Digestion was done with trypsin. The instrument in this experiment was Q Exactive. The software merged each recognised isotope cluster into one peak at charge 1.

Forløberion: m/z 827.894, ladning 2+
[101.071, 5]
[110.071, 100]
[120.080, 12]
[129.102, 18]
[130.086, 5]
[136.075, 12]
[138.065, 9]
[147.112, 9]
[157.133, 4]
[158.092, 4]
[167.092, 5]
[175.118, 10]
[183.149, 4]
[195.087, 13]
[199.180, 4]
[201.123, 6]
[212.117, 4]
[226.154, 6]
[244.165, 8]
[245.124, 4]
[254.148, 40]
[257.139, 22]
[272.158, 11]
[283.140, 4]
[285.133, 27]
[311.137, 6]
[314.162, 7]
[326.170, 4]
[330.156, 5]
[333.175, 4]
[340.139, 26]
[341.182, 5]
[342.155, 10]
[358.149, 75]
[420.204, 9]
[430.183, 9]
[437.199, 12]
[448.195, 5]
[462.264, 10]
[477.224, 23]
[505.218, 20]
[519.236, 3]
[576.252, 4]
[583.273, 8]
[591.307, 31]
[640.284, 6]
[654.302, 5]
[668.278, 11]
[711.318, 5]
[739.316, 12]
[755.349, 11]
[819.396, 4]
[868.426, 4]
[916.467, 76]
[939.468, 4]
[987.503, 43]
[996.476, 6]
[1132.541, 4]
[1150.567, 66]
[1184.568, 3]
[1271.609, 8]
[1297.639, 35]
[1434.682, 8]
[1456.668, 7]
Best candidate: YGHFYAPLDESLSR
Match probability: 0.99
PTMs: none | Bonds covered: 8 of 13 | Order not fixed by the main ion series: Y1-G2, P7-D9, S11-S13
Fragment annotation:
- imm H, 110.071
- imm F, 120.080
- imm Y, 136.075
- y1-NH3, 158.092
- internal GH-CO, 167.092
- y1, 175.118
- internal GH, 195.087
- internal SL, 201.123
- y2-NH3, 245.124
- internal HF-CO, 257.139
- internal FY-CO, 283.140
- internal HF, 285.133
- internal FY, 311.137
- internal PLD, 326.170
- a3, 330.156
- b3-H2O, 340.139
- internal GHF, 342.155
- b3, 358.149
- internal HFY, 448.195
- y4, 462.264
- a4, 477.224
- b4, 505.218
- y5, 591.307
- a5, 640.284
- b5, 668.278
- a6, 711.318
- b6, 739.316
- y8, 916.467
- y9, 987.503
- y10, 1150.567
- y11, 1297.639
- y12, 1434.682